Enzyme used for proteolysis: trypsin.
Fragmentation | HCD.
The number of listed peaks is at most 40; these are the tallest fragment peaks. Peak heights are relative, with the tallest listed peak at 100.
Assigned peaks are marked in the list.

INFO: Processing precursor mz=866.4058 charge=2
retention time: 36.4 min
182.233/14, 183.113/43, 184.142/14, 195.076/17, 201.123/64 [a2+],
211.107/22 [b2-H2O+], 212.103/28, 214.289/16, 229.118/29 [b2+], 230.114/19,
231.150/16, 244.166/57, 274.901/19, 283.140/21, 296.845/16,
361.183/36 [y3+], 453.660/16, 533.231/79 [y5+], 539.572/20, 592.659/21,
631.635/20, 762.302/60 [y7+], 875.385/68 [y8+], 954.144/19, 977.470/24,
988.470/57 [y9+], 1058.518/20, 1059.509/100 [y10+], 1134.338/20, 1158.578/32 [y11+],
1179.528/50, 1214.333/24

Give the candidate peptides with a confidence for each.
EVETDVAIINDGDADR (high)